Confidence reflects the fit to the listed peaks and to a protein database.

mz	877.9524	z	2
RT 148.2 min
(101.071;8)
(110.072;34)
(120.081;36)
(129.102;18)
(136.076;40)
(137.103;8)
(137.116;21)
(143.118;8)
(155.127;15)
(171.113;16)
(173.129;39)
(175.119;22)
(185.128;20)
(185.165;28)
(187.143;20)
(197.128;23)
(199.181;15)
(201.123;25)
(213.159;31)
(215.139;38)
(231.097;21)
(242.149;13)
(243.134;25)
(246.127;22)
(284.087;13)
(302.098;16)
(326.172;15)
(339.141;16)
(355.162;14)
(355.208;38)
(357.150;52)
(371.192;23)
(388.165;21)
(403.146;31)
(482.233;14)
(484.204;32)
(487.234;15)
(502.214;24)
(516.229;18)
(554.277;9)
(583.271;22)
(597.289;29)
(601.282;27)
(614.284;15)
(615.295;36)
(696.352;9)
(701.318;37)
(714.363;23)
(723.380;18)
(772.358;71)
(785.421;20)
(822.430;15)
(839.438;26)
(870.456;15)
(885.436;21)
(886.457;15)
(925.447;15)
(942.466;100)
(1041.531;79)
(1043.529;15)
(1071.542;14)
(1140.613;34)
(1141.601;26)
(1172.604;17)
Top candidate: ITEGDVVVGIASSGLHSN
How sure: high
Modified residues: none; Monoisotopic mass: 1753.8846 Da; Precursor error: +3.2 ppm; Source protein: Trifunctional purine biosynthetic protein adenosine-3 (GART, P22102); Observed mass: 1753.890 Da
Peak annotations: 110.07: Imm-H, 143.12: int(GI-CO), 171.11: int(GI), 185.13: int(IA), 187.14: a(2), 197.13: b(2)-H2O, 215.14: b(2), 231.10: int(TE), 242.15: int(GIA), 284.09: int(EGD-H2O), 302.10: int(EGD), 326.17: b(3)-H2O, 339.14: y(3)-H2O, 357.15: y(3), 371.19: int(GDVV), 403.15: int(TEGD), 516.23: b(5), 597.29: b(6)-H2O, 614.28: y(6), 615.30: b(6), 696.35: b(7)-H2O, 701.32: y(7), 714.36: b(7), 772.36: y(8), 870.46: b(9), 885.44: y(9), 925.45: y(10)-NH3, 942.47: y(10), 1041.53: y(11), 1140.61: y(12), 1141.60: b(12)

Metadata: organism=Homo sapiens. Recorded for this sample: material: formalin-fixed paraffin-embedded tumor tissue; clinical group: diffuse large B-cell lymphoma; mixed: patient tumor and super-SILAC cell line standard; extract: tryptic peptides, strong anion exchange fractionation. For these spectra the fragmentation method was HCD.